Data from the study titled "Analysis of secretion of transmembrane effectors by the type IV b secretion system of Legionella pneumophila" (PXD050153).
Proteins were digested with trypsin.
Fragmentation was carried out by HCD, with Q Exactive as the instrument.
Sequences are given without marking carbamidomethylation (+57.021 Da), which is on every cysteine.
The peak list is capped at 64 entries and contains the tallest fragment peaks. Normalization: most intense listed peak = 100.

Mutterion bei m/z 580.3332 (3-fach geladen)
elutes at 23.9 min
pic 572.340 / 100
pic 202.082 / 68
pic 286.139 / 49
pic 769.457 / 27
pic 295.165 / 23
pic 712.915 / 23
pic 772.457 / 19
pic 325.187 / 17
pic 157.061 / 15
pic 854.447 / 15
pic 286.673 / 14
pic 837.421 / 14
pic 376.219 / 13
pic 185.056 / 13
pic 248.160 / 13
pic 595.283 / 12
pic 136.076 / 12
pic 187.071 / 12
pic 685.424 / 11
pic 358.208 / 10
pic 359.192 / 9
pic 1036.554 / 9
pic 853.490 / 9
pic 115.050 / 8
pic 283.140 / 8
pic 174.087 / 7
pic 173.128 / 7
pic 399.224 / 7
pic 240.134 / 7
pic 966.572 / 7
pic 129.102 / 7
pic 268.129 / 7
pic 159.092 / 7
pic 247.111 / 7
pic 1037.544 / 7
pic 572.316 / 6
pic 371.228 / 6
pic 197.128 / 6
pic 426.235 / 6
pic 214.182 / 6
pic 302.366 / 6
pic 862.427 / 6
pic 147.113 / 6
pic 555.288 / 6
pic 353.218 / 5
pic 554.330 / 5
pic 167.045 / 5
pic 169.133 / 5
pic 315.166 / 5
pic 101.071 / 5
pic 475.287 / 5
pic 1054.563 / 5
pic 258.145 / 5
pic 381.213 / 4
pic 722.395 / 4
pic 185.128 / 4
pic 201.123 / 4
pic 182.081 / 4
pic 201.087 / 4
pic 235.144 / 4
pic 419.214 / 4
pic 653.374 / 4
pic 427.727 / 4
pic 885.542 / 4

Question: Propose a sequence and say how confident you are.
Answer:
- SNLTRPGQISIPVQTK: 99%

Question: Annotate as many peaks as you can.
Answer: 101.071 = Q immonium, 129.102 = y1-18, 147.113 = y1, 169.133 = int. PV-28, 173.128 = int. IS-28, 174.087 = a2, 185.056 = b2-17, 197.128 = int. PV, 201.123 = int. IS, 202.082 = b2, 248.160 = y2, 283.140 = int. PGQ, 286.673 = y5^2, 315.166 = b3, 325.187 = int. PVQ, 358.208 = y3-18, 359.192 = y3-17, 376.219 = y3, 419.214 = b8-17^2, 426.235 = int. PVQT, 427.727 = b8^2, 475.287 = y4, 554.330 = y5-18, 555.288 = b5-17, 572.316 = b5, 572.340 = y5, 685.424 = y6, 712.915 = y13^2, 769.457 = y14^2, 772.457 = y7, 837.421 = b8-17, 854.447 = b8, 885.542 = y8, 1036.554 = b10-18, 1037.544 = b10-17, 1054.563 = b10

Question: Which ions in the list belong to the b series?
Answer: b2, b3, b5, b8 and b10.